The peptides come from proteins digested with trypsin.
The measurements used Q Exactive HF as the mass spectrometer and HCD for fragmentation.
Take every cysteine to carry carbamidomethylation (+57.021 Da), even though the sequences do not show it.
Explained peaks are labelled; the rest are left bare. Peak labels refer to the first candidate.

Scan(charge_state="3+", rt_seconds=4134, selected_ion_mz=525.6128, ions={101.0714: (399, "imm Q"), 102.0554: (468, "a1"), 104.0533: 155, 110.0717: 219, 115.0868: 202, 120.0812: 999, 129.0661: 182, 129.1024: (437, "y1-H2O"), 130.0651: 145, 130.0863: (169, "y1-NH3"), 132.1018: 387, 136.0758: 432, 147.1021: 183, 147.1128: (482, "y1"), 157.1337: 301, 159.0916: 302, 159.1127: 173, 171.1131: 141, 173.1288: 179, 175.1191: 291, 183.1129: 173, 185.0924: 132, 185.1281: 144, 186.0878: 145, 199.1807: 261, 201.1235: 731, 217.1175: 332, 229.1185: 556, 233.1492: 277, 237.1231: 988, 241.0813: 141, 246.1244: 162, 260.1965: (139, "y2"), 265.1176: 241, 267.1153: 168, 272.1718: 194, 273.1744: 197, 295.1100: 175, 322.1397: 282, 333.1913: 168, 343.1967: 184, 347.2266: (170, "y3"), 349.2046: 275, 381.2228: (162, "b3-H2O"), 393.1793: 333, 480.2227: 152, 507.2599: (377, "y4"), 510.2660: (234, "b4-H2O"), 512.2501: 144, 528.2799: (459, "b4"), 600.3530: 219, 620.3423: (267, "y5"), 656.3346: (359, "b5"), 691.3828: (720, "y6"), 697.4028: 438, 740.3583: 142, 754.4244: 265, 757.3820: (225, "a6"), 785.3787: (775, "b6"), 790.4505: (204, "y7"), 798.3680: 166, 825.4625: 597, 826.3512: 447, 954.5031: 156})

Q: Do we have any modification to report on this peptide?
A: No modification to report.

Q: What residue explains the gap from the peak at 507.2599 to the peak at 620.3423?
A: Gap of 113.0824 observed, consistent with residue mass 113.0841 for leucine or isoleucine (L/I).

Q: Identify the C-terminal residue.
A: K = lysine.

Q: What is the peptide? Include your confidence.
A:
1. ERLEQEVALCSIK	0.99

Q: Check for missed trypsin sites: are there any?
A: Uncut after R2; total 1.

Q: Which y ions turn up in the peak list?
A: y1, y2, y3, y4, y5, y6 and y7.

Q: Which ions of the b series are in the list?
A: b4, b5 and b6.

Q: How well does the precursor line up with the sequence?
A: The calculated m/z is 525.6117, so the error is +2.0 ppm.